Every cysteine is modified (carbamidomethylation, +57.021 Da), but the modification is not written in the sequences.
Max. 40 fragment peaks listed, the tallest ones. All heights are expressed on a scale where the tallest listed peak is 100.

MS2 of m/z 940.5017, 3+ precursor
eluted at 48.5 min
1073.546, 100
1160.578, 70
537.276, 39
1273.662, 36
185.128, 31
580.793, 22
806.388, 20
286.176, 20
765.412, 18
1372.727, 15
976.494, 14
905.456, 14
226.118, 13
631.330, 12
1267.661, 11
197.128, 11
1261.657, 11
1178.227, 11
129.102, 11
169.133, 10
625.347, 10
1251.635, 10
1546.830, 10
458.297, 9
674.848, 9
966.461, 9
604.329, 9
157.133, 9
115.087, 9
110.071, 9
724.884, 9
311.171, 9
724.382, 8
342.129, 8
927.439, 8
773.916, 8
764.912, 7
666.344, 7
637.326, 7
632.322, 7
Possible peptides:
  IATPVNWKPDEPVVISPAVSDEEAKK: 90%
Modified residues: none
Formula: C127H203N31O41
Theoretical neutral mass: 2818.4753 Da
Precursor error: +2.8 ppm
Backbone bonds with an ion: 12 of 25
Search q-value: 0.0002
Measured neutral mass: 2818.483 Da
Order taken from the database: I1-A2, P4-E11, S20-D21, E22-K26
Matched peaks: y1-H2O = 129.102; a2 = 157.133; int(PV-CO) = 169.133; b2 = 185.128; int(PV) = 197.128; b3 = 286.176; int(PVN) = 311.171; int(PDE) = 342.129; y10++ = 537.276; y11++ = 580.793; y5 = 604.329; int(PVNWK) = 625.347; b12++ = 674.848; b13++ = 724.382; b13++ 13C = 724.884; b14-H2O++ = 764.912; b14++ = 773.916; y7 = 806.388; y8 = 905.456; y9 = 976.494; y10 = 1073.546; y11 = 1160.578; b11 = 1251.635; y23++ = 1267.661; y12 = 1273.662; y13 = 1372.727; b14 = 1546.830

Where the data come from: Experimental condition: organism: Brassica napus; material: rapeseed protein isolate; extract: alkaline extraction, acid precipitation, soluble at pH 7.2, ultrafiltration 3 kDa. Protein cleavage by trypsin. Spectra were recorded on Orbitrap Exploris 480 using HCD fragmentation.